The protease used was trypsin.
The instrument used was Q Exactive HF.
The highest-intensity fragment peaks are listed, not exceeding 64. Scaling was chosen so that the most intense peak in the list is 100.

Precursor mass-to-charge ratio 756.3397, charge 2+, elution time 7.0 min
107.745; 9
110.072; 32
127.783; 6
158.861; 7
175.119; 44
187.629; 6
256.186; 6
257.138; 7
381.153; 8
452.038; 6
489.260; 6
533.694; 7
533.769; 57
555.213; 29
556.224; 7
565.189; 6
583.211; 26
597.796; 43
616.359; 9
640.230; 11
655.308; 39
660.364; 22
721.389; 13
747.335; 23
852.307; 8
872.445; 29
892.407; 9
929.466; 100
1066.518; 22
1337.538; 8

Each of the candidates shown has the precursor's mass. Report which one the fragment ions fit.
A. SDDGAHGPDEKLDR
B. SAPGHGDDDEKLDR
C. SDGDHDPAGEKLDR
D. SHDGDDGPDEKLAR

Candidate A. Ion types: b and y; matched: 12 for A, 4 for B, 5 for C and 2 for D.

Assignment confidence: high
Peak identities:
110.072: imm(H)
175.119: y1
381.153: DGAH internal
533.769: y9²⁺
555.213: a6
583.211: b6
597.796: y11²⁺
640.230: b7
655.308: y12²⁺
660.364: y5
747.335: precursor-H2O²⁺
852.307: b9
872.445: y7
929.466: y8
1066.518: y9
1337.538: b13